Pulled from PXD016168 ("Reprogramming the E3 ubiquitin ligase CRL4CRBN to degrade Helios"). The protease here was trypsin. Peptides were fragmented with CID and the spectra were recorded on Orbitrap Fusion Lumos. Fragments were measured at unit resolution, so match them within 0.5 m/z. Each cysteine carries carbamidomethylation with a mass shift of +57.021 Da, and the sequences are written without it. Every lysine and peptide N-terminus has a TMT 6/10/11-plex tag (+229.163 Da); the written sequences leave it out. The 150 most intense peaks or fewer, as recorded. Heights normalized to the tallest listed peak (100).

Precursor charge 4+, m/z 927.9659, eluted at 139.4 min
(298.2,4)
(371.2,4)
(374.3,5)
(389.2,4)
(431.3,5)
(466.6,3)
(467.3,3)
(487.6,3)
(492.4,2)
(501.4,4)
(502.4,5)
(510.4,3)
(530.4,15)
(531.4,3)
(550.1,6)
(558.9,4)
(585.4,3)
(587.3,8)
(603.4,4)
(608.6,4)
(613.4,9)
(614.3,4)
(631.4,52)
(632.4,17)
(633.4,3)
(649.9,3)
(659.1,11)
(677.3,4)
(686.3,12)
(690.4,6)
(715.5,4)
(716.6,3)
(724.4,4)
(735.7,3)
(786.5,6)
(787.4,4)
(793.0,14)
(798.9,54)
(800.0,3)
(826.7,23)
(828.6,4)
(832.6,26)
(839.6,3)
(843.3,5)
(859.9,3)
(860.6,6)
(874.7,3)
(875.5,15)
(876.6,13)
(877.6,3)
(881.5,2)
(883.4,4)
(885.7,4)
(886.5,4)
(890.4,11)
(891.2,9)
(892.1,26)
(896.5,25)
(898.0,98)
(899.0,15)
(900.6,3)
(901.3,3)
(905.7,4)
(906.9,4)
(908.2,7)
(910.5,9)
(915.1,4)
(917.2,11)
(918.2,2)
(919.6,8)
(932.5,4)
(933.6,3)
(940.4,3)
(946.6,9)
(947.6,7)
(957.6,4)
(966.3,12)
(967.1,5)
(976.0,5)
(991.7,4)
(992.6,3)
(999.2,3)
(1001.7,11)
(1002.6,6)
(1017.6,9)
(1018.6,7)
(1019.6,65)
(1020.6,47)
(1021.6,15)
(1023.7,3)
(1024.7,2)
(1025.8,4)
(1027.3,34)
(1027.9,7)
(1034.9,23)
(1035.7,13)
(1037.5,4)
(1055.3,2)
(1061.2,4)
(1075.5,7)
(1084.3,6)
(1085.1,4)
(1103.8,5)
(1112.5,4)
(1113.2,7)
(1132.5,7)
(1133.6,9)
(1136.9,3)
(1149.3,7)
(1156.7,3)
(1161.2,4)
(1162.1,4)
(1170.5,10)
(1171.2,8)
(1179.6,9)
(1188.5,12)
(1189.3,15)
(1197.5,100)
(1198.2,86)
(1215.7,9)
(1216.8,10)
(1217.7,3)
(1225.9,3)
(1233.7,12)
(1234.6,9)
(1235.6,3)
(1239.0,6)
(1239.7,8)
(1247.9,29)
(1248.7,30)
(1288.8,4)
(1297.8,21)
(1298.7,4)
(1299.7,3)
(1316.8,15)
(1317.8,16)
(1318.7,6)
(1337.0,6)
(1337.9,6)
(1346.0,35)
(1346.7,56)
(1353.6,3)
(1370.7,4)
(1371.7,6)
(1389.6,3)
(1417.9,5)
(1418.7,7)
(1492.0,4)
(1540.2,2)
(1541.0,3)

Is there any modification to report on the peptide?
No, none.

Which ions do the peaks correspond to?
1197.5 -> y21++, 1019.6 -> b8, 1346.7 -> b23++, 631.4 -> b4, 1020.6 -> b8 isotope, 1346.0 -> y24++, 1027.3 -> y28+++, 1247.9 -> y22++, 1034.9 -> y18++, 632.4 -> b4 isotope, 1317.8 -> b11 isotope, 875.5 -> b6, 1316.8 -> b11, 530.4 -> b3, 966.3 -> y17++, 1233.7 -> y11, 1001.7 -> b8-H2O, 659.1 -> b11++, 1170.5 -> b20++, 1234.6 -> y11 isotope, 1215.7 -> b10, 613.4 -> b4-H2O, 946.6 -> y8, 1017.6 -> y9, 1018.6 -> y9 isotope, 1132.5 -> y10, 947.6 -> y8 isotope, 786.5 -> y7, 502.4 -> a3, 431.3 -> b2, 374.3 -> y3, 614.3 -> b4-H2O isotope, 715.5 -> y6, 1370.7 -> y12, 932.5 -> b7, 531.4 -> b3 isotope, 933.6 -> b7 isotope, 716.6 -> y6 isotope

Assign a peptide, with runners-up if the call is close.
SNVTPFGSPVTPEVHVFTNVHTDACANNIAQR [99%]

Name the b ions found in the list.
b2, b3, b4, b6, b7, b8, b10, b11, b20 and b23.

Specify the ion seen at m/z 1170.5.
You are looking at b20++ at m/z 1170.5, which corresponds to the first 20 residues (SNVTPFGSPVTPEVHVFTNV), charge 2+.